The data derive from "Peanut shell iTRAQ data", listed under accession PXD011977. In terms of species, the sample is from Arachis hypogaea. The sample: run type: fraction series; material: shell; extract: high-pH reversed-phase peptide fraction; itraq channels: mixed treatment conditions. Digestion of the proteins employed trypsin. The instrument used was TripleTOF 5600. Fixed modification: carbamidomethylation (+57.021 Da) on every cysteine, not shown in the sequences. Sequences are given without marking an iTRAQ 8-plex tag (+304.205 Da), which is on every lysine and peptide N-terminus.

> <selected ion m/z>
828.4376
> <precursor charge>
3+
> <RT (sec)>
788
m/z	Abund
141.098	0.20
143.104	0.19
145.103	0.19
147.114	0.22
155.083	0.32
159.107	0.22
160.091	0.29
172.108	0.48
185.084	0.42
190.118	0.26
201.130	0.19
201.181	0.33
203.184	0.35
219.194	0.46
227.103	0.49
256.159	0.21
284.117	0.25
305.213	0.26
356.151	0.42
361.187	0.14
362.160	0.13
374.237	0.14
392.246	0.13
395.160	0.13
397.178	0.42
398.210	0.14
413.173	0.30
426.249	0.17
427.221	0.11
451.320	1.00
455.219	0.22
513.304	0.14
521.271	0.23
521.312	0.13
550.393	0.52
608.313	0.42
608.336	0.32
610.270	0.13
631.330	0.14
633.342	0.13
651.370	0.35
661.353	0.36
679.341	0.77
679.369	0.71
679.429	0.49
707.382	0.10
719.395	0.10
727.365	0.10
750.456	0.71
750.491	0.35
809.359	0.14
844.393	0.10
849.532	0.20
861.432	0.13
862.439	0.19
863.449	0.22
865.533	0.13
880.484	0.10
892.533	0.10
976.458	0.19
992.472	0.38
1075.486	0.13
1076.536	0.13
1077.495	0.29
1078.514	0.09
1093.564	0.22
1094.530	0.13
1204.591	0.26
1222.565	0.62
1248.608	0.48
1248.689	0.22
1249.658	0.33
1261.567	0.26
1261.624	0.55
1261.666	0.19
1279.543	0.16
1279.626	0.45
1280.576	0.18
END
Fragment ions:
* 451.320 = y1 +K
* 550.393 = y2 +V
* 679.429 = y3 +E
* 750.456 = y4 +A
* 849.532 = y5 +V
* 392.246 = b1 +S
* 608.313 = b3 +ES
* 679.369 = b4 +A
* 863.449 = b6 +PS
* 992.472 = b7 +E
* 1222.565 = b9 +TE
* 661.353 = b4-H2O
* 1261.567 = b10-H2O
* 305.213 = cleaved tag
Possible peptides:
1. SESAPSETEGPEEVAEVK [99%]
Modified residues: only the fixed ones; Elemental formula: C91[13C]14H171N25[15N]2O41; Calculated monoisotopic mass: 2482.2536 Da; Precursor error: +15.0 ppm; Intensity explained: 29%; Bond coverage: 11 of 17; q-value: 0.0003; Protein match: HP domain-containing protein (Ahy_B06g080266, A0A444YHP5); Measured neutral mass: 2482.291 Da; Order not shown by the fragments: E2-S3, P5-S6, T8-E9, G10-E13